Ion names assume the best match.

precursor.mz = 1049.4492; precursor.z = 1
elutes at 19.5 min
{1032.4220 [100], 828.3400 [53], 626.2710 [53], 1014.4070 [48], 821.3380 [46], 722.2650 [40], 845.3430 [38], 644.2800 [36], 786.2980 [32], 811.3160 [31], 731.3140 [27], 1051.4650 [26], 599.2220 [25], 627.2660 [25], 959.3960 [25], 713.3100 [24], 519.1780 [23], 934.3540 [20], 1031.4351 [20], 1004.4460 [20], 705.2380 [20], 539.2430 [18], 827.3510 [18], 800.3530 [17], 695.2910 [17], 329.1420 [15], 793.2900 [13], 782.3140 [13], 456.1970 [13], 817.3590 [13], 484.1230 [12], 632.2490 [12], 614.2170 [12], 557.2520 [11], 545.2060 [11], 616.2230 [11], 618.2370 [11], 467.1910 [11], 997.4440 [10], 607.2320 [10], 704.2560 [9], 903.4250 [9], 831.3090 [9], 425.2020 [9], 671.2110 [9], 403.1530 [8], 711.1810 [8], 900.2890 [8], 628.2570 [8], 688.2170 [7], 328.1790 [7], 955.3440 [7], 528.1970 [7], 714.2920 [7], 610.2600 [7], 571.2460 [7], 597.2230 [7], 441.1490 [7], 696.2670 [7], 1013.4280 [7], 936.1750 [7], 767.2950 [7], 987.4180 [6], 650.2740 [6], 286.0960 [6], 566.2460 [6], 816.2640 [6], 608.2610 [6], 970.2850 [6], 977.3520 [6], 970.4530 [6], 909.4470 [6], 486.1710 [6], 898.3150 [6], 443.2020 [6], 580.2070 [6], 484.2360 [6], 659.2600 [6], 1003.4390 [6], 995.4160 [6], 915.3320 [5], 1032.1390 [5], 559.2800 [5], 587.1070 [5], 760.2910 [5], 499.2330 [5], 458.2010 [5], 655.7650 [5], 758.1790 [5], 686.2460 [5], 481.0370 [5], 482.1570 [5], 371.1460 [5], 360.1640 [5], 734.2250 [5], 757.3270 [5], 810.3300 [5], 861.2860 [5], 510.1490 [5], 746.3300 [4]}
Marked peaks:
y5	607.23
y6	722.27
y7	821.34
b3	328.18
b4	443.20
b5	557.25
b6	644.28
b7	731.31
b8	845.34
y6-H2O	704.26
y6-NH3	705.24
b4-H2O	425.20
b5-H2O	539.24
b6-H2O	626.27
b6-NH3	627.27
b7-H2O	713.31
b7-NH3	714.29
b8-H2O	827.35
b8-NH3	828.34
a8	817.36
prec-H2O	1031.44
prec-NH3	1032.42
internal VDN	329.14
internal NSSN	403.15
Peptide candidates:
#1 EVVDNSSNW	0.99
Chemical formula: C44H64N12O18 | Calculated mass: 1048.4462 Da | Bond coverage: 7 of 8 | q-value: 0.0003 | Order not shown by the fragments: E1-V2

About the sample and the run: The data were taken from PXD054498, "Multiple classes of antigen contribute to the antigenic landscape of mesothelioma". Sample origin: Homo sapiens. Conditions of this sample: material: pleural effusion cells; clinical group: epithelioid malignant pleural mesothelioma; extract: HLA class I peptides (W6/32 immunoprecipitation). The experiment did not involve protease digestion of the sample. The instrument in this experiment was Bruker Daltonics timsTOF series.